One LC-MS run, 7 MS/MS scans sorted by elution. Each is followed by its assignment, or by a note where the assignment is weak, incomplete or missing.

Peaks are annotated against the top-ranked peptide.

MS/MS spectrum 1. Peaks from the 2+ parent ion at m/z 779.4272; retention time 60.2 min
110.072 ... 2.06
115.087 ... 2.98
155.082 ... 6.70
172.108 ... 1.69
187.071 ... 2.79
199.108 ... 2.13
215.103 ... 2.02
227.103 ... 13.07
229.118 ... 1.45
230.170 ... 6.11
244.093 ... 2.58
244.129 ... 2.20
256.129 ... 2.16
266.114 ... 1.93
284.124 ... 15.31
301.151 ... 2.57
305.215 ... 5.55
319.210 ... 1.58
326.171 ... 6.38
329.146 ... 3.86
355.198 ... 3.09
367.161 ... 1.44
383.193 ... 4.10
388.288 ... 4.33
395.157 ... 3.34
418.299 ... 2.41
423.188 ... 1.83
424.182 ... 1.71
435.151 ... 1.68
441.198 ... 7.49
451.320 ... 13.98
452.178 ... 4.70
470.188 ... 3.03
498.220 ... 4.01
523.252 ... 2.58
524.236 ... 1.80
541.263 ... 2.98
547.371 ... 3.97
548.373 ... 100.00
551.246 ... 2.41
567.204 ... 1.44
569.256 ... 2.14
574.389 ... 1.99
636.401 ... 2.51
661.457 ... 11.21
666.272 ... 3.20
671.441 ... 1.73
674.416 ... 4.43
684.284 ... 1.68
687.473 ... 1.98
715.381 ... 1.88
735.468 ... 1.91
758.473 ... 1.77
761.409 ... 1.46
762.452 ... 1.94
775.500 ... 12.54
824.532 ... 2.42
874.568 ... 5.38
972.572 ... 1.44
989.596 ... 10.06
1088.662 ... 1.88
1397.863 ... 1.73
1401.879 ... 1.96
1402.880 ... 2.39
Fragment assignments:
ion	m/z
int(GP)	155.082
b2	187.071
int(PE-CO)	199.108
int(VD)	215.103
int(PE)	227.103
int(EV)	229.118
b3	244.093
int(EGP-H2O)	266.114
int(EGP)	284.124
cleaved tag	305.215
int(PEV)	326.171
int(DVN)	329.146
int(GPEV)	383.193
int(PEVD)	441.198
y1	451.320
b5-H2O	452.178
b5	470.188
a6	541.263
y2	548.373
b6-H2O	551.246
b6	569.256
y3	661.457
b7-H2O	666.272
b7	684.284
y4-NH3	758.473
y4	775.500
y5	874.568
y6-NH3	972.572
y6	989.596
y7	1088.662
Leading candidate: GEGPEVDVNLPK(+304.21)
Conf.: 99%
Other candidates: none
Monoisotopic mass: 1556.8371 Da; Precursor mass error: +1.8 ppm; Species: Homo sapiens; Measured neutral mass: 1556.840 Da; Stretches of unproven order: G1-E2, P4-E5

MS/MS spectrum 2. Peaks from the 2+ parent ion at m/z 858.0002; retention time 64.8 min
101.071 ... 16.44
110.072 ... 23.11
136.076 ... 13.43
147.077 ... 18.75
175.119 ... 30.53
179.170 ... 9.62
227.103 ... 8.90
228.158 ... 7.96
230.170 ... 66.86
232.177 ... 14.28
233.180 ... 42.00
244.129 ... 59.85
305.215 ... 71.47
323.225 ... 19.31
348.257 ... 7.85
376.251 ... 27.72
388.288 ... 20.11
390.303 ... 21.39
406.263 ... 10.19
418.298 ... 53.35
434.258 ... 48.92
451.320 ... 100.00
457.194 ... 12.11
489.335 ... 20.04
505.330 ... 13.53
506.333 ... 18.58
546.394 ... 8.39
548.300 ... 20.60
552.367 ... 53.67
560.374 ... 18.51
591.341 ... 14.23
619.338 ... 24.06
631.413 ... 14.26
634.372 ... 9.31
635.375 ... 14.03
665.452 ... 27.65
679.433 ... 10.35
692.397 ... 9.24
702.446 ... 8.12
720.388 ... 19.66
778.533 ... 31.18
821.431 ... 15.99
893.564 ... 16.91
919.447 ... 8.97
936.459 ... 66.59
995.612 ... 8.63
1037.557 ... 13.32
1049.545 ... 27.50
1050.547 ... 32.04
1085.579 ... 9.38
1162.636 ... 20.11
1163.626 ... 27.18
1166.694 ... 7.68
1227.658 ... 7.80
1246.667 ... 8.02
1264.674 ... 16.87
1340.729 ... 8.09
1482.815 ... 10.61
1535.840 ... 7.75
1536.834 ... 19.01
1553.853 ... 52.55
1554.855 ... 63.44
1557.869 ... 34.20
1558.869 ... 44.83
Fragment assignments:
ion	m/z
cleaved tag	305.215
a1	406.263
b1	434.258
y1	451.320
b2	548.300
y2	552.367
a3	591.341
b3	619.338
y3	665.452
b4	720.388
y4	778.533
b5	821.431
y5	893.564
b6	936.459
b7	1049.545
b7 isotope	1050.547
b8	1162.636
y8	1166.694
Leading candidate: (+304.21)-ENATTDLLTK(+304.21) picked at isotope +1
Conf.: 99%
Other candidates: none
Monoisotopic mass: 1712.9806 Da; Species: Homo sapiens; Measured neutral mass: 1713.986 Da (M+1 peak); Stretches of unproven order: none

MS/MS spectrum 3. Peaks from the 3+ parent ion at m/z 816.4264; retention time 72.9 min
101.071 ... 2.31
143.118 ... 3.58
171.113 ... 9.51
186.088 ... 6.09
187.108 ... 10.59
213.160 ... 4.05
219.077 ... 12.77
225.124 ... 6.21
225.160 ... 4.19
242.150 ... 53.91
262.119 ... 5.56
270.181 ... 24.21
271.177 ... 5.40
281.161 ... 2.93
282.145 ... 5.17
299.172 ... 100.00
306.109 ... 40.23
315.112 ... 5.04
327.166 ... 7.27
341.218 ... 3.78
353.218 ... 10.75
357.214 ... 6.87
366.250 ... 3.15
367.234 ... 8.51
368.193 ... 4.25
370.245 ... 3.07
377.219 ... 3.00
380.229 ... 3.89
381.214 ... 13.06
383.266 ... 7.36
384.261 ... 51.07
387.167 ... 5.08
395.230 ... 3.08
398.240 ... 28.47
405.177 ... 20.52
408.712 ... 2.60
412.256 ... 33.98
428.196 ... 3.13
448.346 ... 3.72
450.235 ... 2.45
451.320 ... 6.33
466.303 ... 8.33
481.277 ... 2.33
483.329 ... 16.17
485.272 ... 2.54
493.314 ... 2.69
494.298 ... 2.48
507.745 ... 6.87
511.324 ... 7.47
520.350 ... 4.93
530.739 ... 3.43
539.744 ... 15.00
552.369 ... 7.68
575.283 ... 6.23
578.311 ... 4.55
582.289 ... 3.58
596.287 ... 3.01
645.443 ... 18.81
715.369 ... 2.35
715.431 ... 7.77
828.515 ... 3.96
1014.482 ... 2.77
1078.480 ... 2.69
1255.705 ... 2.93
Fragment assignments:
ion	m/z
b5++	408.712
y1	451.320
b7-H2O++	530.739
b7++	539.744
y2	552.369
b3	578.311
b8++	596.287
b4	715.369
y3	715.431
y4	828.515
b7-CH4SO	1014.482
b7	1078.480
y8	1255.705
Leading candidate: (+304.21)-TGDHTM(+15.99)DIPGC(+57.02)LLYTK(+304.21) picked at isotope +1
Conf.: 90%
Other candidates: none
Monoisotopic mass: 2445.2529 Da; Species: Homo sapiens; Measured neutral mass: 2446.257 Da (M+1 peak); Stretches of unproven order: T1-D3, M6-D7, P9-L12

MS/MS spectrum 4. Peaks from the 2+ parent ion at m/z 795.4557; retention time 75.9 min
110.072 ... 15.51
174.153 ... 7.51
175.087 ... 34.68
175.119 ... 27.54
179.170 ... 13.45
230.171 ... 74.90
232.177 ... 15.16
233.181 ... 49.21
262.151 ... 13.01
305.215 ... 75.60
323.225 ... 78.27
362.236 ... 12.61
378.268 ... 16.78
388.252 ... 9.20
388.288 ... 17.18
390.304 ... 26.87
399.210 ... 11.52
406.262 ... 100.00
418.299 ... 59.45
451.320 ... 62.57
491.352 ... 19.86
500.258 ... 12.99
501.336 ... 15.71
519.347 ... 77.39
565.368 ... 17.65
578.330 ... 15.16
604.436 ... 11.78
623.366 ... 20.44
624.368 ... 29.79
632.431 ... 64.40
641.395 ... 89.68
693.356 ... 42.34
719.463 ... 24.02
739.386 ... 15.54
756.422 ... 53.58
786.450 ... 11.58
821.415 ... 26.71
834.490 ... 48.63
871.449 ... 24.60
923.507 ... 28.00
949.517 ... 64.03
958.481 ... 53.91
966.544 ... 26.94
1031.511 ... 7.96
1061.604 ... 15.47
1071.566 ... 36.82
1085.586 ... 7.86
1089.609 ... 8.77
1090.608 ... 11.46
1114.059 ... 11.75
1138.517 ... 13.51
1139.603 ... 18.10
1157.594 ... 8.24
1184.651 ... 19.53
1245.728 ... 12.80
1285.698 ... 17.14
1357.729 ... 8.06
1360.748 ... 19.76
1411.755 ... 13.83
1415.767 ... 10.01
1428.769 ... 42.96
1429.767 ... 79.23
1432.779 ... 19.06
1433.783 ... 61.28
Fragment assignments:
ion	m/z
cleaved tag	305.215
a1	378.268
b1	406.262
y1	451.320
a2	491.352
b2-H2O	501.336
b2	519.347
a3	604.436
y2-NH3	624.368
b3	632.431
y2	641.395
b4	719.463
y3	756.422
p-H2O++	786.450
b5	834.490
y4	871.449
b6	949.517
y5	958.481
y6	1071.566
y7	1184.651
Leading candidate: (+304.21)-TILSDDW(+3.99)K(+304.21)
Conf.: 90%
Other candidates: none
Monoisotopic mass: 1588.8958 Da; Precursor mass error: +0.7 ppm; Species: Homo sapiens; Measured neutral mass: 1588.897 Da; Stretches of unproven order: none

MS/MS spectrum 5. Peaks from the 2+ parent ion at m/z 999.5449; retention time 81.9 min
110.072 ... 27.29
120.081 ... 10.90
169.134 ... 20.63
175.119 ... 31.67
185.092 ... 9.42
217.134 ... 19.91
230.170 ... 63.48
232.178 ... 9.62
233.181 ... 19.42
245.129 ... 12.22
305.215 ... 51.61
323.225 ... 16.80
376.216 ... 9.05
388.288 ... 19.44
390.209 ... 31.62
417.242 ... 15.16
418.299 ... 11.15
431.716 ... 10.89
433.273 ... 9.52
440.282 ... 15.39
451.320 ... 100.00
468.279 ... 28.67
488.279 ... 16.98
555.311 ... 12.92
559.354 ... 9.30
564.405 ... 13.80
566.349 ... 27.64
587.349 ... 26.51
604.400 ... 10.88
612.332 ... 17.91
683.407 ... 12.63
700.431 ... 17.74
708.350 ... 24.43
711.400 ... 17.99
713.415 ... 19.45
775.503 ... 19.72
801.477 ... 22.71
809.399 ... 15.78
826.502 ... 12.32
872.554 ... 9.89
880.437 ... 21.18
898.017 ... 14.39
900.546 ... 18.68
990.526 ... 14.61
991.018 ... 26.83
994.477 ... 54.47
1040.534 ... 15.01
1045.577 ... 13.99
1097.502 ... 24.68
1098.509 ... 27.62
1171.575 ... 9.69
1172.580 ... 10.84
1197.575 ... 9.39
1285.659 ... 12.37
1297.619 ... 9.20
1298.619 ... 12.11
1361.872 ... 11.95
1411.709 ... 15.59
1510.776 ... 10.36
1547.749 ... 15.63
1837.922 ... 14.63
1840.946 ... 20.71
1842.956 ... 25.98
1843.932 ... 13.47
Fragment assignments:
ion	m/z
imm. F	120.081
cleaved tag	305.215
a1	440.282
y1	451.320
b1	468.279
b2	555.311
y2	566.349
b3	612.332
a4	683.407
b4	711.400
y3	713.415
y4	826.502
p-NH3++	990.526
b7	1040.534
b8	1171.575
b8 isotope	1172.580
Leading candidate: (+304.21)-YSGVNQSMLFDK(+304.21) picked at isotope +1
Conf.: 99%
Other candidates: none
Monoisotopic mass: 1996.0585 Da; Species: Homo sapiens; Measured neutral mass: 1997.075 Da (M+1 peak); Stretches of unproven order: N5-S7

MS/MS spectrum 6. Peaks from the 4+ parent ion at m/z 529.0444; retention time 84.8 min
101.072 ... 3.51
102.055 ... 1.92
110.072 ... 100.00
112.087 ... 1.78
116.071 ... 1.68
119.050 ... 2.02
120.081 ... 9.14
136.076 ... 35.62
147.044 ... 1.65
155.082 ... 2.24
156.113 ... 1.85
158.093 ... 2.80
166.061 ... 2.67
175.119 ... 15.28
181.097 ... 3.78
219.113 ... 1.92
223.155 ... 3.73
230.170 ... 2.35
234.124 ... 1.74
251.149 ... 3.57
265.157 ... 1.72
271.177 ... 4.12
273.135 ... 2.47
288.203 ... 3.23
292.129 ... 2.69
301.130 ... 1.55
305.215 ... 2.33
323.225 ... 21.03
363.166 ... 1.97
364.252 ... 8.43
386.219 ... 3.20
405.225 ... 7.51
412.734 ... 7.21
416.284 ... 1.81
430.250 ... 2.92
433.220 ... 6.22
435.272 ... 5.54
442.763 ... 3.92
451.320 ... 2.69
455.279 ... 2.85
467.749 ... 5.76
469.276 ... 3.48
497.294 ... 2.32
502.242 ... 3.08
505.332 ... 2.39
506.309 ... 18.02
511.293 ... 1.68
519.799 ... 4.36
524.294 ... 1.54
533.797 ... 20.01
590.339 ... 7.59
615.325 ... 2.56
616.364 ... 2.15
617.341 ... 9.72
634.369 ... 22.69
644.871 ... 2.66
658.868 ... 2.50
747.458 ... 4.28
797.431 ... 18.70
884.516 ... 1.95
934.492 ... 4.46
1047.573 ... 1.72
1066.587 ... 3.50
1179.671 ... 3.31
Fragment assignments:
ion	m/z
imm. Q	101.072
imm. E	102.055
imm. H	110.072
imm. R-NH3	112.087
imm. F	120.081
imm. Y	136.076
y1-NH3	158.093
y1	175.119
int(AF)	219.113
int(LH-CO)	223.155
int(LH)	251.149
y2-NH3	271.177
int(HY-CO)	273.135
y2	288.203
int(YQ)	292.129
int(HY)	301.130
cleaved tag	305.215
int(YQA)	363.166
b5++	412.734
y3	435.272
y7++	467.749
b6++	469.276
y4	506.309
y8++	524.294
b7++	533.797
b8++	590.339
y5-NH3	617.341
y5	634.369
b9++	658.868
y6	797.431
y7	934.492
y8	1047.573
b7	1066.587
b8	1179.671
Leading candidate: (+304.21)-Q(-17.03)ALHSLELHYQAFLR
Conf.: 70%
Other candidates: none of these (prob. 30%)
Measured neutral mass: 2112.148 Da

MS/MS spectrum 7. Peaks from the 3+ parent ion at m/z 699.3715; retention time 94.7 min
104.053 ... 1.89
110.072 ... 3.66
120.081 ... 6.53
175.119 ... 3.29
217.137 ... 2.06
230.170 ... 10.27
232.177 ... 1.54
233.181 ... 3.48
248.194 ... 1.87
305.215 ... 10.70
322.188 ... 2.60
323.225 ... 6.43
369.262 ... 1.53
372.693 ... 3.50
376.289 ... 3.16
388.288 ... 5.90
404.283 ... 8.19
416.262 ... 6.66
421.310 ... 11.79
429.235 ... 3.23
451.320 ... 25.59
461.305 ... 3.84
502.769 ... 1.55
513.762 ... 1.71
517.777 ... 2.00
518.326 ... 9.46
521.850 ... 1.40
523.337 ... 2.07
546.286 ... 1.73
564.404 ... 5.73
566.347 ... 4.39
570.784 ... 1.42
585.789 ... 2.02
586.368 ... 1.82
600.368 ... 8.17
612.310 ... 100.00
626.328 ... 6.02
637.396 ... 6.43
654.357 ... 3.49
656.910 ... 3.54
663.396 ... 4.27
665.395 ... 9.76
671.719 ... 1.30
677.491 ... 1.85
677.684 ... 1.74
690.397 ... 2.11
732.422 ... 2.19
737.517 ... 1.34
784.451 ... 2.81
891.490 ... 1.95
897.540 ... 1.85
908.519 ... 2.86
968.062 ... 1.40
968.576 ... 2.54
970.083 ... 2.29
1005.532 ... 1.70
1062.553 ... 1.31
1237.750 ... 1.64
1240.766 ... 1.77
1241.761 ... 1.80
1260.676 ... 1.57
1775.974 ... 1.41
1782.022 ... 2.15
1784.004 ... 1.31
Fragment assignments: no ion series assigned
Leading candidate: unassigned
Measured neutral mass: 2095.093 Da

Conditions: The peptides come from proteins digested with trypsin. Fragmentation technique: HCD.